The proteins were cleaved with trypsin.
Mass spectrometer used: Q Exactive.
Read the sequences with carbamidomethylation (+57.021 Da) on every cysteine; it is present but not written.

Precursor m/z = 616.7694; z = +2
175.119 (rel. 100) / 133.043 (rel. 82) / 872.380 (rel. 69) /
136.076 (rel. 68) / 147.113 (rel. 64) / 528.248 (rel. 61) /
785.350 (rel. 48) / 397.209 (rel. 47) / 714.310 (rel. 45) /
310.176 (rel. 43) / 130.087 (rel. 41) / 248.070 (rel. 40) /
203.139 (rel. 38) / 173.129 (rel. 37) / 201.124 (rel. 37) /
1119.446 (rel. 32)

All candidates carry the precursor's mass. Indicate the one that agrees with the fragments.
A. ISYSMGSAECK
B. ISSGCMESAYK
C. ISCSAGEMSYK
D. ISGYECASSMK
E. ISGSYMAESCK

ISCSAGEMSYK, choice C. b and y ion matches: 3 for A, 4 for B, 9 for C, 3 for D and 3 for E.

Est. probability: 99%
Explained peaks: y1-17 at 130.09 | Imm-C(cam) at 133.04 | Imm-Y at 136.08 | y1 at 147.11 | a2 at 173.13 | b2 at 201.12 | int. SC at 248.07 | y2 at 310.18 | y3 at 397.21 | y4 at 528.25 | y6 at 714.31 | y7 at 785.35 | y8 at 872.38 | y10 at 1119.45